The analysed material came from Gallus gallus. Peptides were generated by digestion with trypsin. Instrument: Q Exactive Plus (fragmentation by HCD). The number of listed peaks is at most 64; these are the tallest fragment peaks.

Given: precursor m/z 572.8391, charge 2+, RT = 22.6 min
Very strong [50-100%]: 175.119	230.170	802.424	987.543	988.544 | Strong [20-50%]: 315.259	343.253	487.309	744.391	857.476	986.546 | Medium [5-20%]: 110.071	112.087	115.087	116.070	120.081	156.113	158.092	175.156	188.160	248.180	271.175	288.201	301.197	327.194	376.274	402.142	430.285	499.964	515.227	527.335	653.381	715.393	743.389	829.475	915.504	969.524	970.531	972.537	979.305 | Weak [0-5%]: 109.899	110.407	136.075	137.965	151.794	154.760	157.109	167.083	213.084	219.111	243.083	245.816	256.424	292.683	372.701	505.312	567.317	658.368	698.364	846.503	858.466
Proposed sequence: (tmt)-ISGPC(cam)ILR, 99%
PTMs: a TMT 6/10/11-plex tag on the N-terminus and carbamidomethylation on C5 | Formula: C47[13C]4H90N13[15N]O13S | Theoretical neutral mass: 1143.6637 Da | Error: -0.1 ppm | Explained intensity: 53% | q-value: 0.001 | Observed mass: 1143.664 Da | Residues the ladder does not order: P4-C5
Assigned peaks: 112.087 [Imm-R-NH3]; 157.109 [y1-H2O]; 158.092 [y1-NH3]; 175.119 [y1]; 230.170 [whole tag]; 271.175 [y2-NH3]; 288.201 [y2]; 315.259 [a1]; 343.253 [b1]; 402.142 [int(SGPC(cam))]; 430.285 [b2]; 487.309 [b3]; 658.368 [y5]; 698.364 [y6-NH3]; 715.393 [y6]; 744.391 [b5]; 802.424 [y7]; 829.475 [a6]; 857.476 [b6]